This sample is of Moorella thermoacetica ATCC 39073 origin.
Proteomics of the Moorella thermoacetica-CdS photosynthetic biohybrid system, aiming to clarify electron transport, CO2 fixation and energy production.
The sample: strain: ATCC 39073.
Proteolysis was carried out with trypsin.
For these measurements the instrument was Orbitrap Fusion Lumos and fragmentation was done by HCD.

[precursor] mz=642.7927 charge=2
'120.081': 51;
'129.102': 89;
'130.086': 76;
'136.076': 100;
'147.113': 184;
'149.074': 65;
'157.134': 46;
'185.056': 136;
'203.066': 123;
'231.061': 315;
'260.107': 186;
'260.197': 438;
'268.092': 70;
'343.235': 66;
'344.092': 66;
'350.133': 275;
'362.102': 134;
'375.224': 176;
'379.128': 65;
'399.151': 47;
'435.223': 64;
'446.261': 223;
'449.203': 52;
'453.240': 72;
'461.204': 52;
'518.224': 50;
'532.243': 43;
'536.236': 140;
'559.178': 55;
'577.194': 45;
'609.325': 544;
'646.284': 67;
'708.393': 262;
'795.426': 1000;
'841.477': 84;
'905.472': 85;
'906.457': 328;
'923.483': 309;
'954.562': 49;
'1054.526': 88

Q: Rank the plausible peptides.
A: DDMQSVYADIK
Confidence: almost certain
Other possibilities: none

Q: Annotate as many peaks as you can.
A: y1 +K 147.113; y2 +I 260.197; y3 +D 375.224; y4 +A 446.261; y5 +Y 609.325; y6 +V 708.393; y7 +S 795.426; y8 +Q 923.483; y9 +M 1054.526; b2 +DD 231.061; b3 +M 362.102; b5 +QS 577.194; y1-18 129.102; y1-17 130.086; y8-18 905.472; y8-17 906.457; y8-18^2+ 453.240; b3-18 344.092; b5-18 559.178; a2 203.066; internal MQ 260.107; internal YAD 350.133; internal VYAD 449.203; imm(Y) 136.076

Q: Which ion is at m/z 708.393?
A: The peak at m/z 708.393 is the ion y6, which here means the last 6 residues (VYADIK), charge 1+.